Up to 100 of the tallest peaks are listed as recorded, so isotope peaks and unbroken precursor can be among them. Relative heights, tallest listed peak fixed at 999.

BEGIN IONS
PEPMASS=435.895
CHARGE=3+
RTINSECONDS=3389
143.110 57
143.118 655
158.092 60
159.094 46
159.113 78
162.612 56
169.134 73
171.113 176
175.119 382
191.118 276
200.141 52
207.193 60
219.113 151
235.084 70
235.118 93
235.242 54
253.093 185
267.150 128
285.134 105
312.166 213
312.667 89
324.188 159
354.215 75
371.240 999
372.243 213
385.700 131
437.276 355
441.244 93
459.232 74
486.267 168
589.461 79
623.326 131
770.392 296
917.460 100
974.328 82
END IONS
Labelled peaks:
371.240: y3
143.118: a2
175.119: y1
770.392: y6
191.118: internal-AF-CO
372.243: y3 isotope
312.166: y5++
253.093: internal-HD
171.113: b2
486.267: y4
219.113: internal-AF
623.326: y5
385.700: y6++
285.134: internal-FH
917.460: y7
312.667: y5++ isotope
354.215: y3-NH3
459.232: y7++
158.092: y1-NH3
Suggested sequence: GLAFFFHDPVR (prob. 0.99)
Modifications: none
Formula: C64H88N16O14
Monoisotopic mass: 1304.6666 Da
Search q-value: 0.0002
Stretches of unproven order: G1-L2, A3-F4, P9-V10

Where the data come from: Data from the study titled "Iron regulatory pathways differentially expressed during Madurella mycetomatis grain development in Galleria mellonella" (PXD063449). Sample species: Madurella mycetomatis. Experimental condition: strain: MM55; material: mycelia; treatment: iron limitation; time: 7 days; medium: iron-deplete yeast nitrogen base with glucose and glutamine, pH 6.5; extract: SDS lysate, FASP tryptic digest. The protease here was trypsin. The measurements used Q Exactive as the mass spectrometer and HCD for fragmentation.